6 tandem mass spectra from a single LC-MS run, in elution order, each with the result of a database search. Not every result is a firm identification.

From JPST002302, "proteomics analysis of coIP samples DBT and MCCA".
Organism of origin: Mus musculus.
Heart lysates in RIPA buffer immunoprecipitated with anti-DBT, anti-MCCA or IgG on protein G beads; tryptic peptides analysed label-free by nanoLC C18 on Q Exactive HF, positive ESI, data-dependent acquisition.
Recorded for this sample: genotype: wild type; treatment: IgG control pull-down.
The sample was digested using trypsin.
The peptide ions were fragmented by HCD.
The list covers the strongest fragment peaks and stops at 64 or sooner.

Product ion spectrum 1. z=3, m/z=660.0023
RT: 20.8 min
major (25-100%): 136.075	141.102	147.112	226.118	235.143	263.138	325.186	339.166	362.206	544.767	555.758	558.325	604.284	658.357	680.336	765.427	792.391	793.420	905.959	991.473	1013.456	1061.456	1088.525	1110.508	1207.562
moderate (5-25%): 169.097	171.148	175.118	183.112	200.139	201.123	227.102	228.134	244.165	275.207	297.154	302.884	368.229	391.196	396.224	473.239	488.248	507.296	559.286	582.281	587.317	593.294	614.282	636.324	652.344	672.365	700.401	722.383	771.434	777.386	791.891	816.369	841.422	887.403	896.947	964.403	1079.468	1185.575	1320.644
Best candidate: APQVYVLPPPEEEMTKK and a sodium ion in place of a proton (+21.982 Da), position not fixed by the fragments - 90%
Peak assignments: [(136.075, "imm(Y)"), (141.102, "a2"), (147.112, "y1"), (169.097, "b2"), (275.207, "y2"), (297.154, "b3"), (325.186, "int(PQV)"), (362.206, "int(VYV)"), (368.229, "a4"), (391.196, "int(QVY)"), (396.224, "b4"), (488.248, "int(PQVY)"), (507.296, "y4"), (555.758, "y9++"), (559.286, "b5"), (587.317, "int(PQVYV)"), (604.284, "y10++"), (636.324, "y16+++"), (658.357, "b6"), (700.401, "int(PQVYVL)"), (771.434, "b7"), (791.891, "y13++"), (792.391, "y13++ 13C"), (841.422, "y14++"), (896.947, "y15-NH3++"), (1013.456, "y8"), (1110.508, "y9"), (1207.562, "y10"), (1320.644, "y11")]

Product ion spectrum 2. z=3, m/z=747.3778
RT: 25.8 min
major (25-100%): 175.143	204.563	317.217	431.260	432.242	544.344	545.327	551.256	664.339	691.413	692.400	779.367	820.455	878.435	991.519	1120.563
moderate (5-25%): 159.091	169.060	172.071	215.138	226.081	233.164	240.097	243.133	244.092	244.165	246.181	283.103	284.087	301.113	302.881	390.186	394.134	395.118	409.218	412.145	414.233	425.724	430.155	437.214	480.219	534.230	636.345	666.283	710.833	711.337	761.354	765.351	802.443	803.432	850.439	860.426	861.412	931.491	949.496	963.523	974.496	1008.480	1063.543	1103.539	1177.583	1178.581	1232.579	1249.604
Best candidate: NKDGHINVQ[Deamidated]ELGDVM[Oxidation]KQLGK - 20%; alternatively YEDEINKRTAAENEFVALK - 10%
More than one peptide fits the precursor and some of the fragments.
Peak assignments (best match): [(317.217, "y3"), (390.186, "b7++"), (534.230, "b5-H2O"), (711.337, "b13++"), (761.354, "b7-H2O"), (779.367, "b7"), (802.443, "y7-NH3"), (860.426, "b8-H2O"), (861.412, "b8-NH3"), (878.435, "b8"), (974.496, "y9-NH3"), (991.519, "y9"), (1063.543, "y19++"), (1120.563, "prec++"), (1232.579, "b11-NH3"), (1249.604, "b11")]

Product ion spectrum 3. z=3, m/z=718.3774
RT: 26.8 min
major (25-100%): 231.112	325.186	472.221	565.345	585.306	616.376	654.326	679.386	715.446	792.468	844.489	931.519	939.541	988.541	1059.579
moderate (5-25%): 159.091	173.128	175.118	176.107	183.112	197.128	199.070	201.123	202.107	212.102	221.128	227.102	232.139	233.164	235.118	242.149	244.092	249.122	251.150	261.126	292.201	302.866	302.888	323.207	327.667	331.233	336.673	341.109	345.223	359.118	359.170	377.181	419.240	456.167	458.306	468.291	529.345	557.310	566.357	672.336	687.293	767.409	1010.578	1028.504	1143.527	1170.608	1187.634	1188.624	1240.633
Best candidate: [Delta:H(2)C(2)]-LGQM[Oxidation]LSIQDDAFINPHLAK - 90%
Mass error: +5.4 ppm
Matched intensity: 40%
Order not shown by the fragments: L1-G2, I7-Q8, L17-K19
Peak assignments: [(197.128, "b2"), (201.123, "y2-NH3"), (325.186, "b3"), (331.233, "y3"), (359.118, "int(QDD)"), (419.240, "int(PHLA)"), (468.291, "y4"), (472.221, "b4"), (557.310, "a5"), (565.345, "y5"), (585.306, "b5"), (654.326, "b6-H2O"), (672.336, "b6"), (679.386, "y6"), (767.409, "b7-H2O"), (792.468, "y7"), (939.541, "y8"), (1010.578, "y9"), (1028.504, "b9"), (1143.527, "b10"), (1240.633, "y11")]

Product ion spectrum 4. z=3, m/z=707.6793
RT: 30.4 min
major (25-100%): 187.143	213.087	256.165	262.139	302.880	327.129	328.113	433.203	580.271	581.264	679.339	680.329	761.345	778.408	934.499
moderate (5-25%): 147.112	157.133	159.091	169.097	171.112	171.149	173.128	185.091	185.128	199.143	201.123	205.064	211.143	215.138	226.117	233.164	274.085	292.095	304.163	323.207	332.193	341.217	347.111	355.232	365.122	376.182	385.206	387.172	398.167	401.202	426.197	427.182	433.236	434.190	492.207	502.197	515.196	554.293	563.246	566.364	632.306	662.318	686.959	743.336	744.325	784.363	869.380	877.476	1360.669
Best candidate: GM[Oxidation]SLNLEPDN[Deamidated]VGVVVFGNDK - 80%; alternatively GM[Oxidation]SLNLEPDNVGVVVFGNDK picked at isotope +1 - 15%
Deamidation and a 13C precursor both add about 1 Da.
Peak assignments (best match): [(147.112, "y1"), (171.149, "int(VV-CO)"), (173.128, "int(SL-CO)"), (185.091, "int(PD-CO)"), (199.143, "int(VV)"), (201.123, "int(SL)"), (205.064, "b2"), (213.087, "int(PD)"), (256.165, "int(VGV)"), (262.139, "y2"), (274.085, "b3-H2O"), (292.095, "b3"), (304.163, "int(VFG)"), (328.113, "int(PDN[Deamidated])"), (341.217, "int(LNL)"), (355.232, "int(VGVV)"), (376.182, "y3"), (387.172, "b4-H2O"), (427.182, "int(PDN[Deamidated]V)"), (433.203, "y4"), (502.197, "b5-NH3"), (563.246, "y5-NH3"), (580.271, "y5"), (632.306, "b6"), (662.318, "y6-NH3"), (679.339, "y6"), (743.336, "b7-H2O"), (744.325, "b7-NH3"), (761.345, "b7"), (778.408, "y7"), (877.476, "y8"), (934.499, "y9"), (1360.669, "y13")]

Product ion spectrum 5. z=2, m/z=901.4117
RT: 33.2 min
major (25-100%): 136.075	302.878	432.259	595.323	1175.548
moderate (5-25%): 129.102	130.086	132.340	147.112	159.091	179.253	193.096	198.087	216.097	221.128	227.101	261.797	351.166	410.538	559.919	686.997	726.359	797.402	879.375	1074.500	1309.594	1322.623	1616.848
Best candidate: ASGYTFTDHIM[Dioxidation]NWVK - 35%
Peak assignments: [(129.102, "y1-H2O"), (130.086, "y1-NH3"), (136.075, "imm(Y)"), (147.112, "y1"), (159.091, "imm(W)"), (198.087, "b3-H2O"), (216.097, "b3"), (432.259, "y3"), (1074.500, "y8"), (1175.548, "y9"), (1322.623, "y10")]

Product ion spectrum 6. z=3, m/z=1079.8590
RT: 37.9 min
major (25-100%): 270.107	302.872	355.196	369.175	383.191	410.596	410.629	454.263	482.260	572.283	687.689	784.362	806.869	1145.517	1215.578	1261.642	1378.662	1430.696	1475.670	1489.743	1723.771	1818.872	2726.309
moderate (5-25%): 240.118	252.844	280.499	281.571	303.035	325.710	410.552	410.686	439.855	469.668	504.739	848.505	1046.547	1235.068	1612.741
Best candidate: VPDGLPSALEQLYLEHNN[Deamidated]VYTVPDSYFR - 30%; alternatively VPDGLPSALEQLYLEHN[Deamidated]NVYTVPDSYFR - 25%
These differ only in where the modification sits.
Peak assignments (best match): [(270.107, "int(PDG)"), (355.196, "int(GLPS)"), (369.175, "b4"), (383.191, "int(PDGL)"), (454.263, "a5"), (482.260, "b5"), (572.283, "y4"), (784.362, "y6"), (806.869, "y13++"), (1378.662, "y23++"), (1475.670, "y12"), (1612.741, "y13"), (1723.771, "y14-H2O")]